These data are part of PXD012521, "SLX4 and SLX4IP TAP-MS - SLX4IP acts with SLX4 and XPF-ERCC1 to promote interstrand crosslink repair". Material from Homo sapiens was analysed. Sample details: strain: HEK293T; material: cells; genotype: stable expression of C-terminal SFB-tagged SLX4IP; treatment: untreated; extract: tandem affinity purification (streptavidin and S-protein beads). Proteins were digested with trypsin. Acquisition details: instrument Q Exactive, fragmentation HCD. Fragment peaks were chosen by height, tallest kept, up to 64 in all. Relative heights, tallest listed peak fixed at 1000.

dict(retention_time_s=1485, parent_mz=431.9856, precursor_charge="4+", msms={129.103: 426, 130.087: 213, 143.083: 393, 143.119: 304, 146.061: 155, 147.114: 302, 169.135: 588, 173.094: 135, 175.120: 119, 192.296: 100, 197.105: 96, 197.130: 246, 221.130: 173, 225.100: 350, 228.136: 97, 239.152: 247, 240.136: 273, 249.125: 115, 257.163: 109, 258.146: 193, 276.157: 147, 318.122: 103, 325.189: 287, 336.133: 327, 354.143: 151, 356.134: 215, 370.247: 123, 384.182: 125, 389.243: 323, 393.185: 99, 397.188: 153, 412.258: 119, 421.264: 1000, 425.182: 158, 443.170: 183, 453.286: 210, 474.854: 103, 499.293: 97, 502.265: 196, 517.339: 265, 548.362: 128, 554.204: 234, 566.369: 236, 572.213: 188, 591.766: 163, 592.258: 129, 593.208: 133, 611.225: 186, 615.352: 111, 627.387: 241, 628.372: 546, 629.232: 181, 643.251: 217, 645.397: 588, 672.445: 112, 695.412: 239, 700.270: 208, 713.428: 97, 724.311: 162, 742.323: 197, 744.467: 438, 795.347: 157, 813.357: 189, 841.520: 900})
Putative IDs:
#1 AAESHW[+31.9898]GLPVQKLEK (85%)
Elemental formula: C77H121N21O24
Calculated mass: 1723.8893 Da
Share of listed intensity explained: 56%
Protein's organism: Homo sapiens
Neutral mass: 1723.913 Da
Peaks accounted for: 129.103 y1-H2O, 130.087 y1-NH3, 143.083 b2, 147.114 y1, 258.146 y2-H2O, 276.157 y2, 325.189 int(PVQ), 336.133 int(ESH-H2O), 354.143 int(ESH), 370.247 int(QKL), 389.243 y3, 412.258 y7-H2O++, 421.264 y7++, 425.182 int(AESH), 443.170 int(SHW[+31.9898]), 453.286 int(PVQK), 499.293 int(QKLE), 517.339 y4, 566.369 int(PVQKL), 572.213 int(ESHW[+31.9898]), 615.352 y10++, 627.387 y5-H2O, 628.372 y5-NH3, 645.397 y5, 695.412 int(PVQKLE), 744.467 y6, 841.520 y7